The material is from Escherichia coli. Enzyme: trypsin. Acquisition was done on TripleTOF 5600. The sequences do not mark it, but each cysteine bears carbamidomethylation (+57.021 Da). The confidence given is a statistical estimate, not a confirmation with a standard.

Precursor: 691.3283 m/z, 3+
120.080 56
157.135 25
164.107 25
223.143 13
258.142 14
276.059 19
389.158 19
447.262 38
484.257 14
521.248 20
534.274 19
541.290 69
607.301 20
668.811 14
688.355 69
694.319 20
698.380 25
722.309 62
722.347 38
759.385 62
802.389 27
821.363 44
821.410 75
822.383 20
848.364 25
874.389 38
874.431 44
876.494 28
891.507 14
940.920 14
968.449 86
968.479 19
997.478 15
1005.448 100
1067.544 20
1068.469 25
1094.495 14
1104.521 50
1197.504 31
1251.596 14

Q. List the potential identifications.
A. [Dimethyl]-YAALCDVFVMDAFGTAHR
Conf.: highly likely
Alternatives: nothing close

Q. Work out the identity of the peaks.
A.
| m/z | ion |
|---|---|
| 120.080 | imm(F) |
| 164.107 | a1 |
| 447.262 | b4 |
| 484.257 | y4 |
| 541.290 | y5 |
| 607.301 | b5 |
| 688.355 | y6 |
| 694.319 | a6 |
| 722.309 | b6 |
| 759.385 | y7 |
| 874.431 | y8 |
| 968.449 | b8 |
| 1005.448 | y9 |
| 1067.544 | b9 |
| 1104.521 | y10 |
| 1251.596 | y11 |

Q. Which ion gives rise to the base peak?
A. That peak, m/z 1005.448, is y9: the last 9 residues (MDAFGTAHR), charge 1+.

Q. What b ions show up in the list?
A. b4, b5, b6, b8 and b9.

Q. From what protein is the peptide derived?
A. Phosphoglycerate kinase (pgk, Q8XD03), residues 129 to 146.

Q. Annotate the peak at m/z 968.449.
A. Assignment for m/z 968.449: b8, i.e. the first 8 residues (YAALCDVF), charge 1+.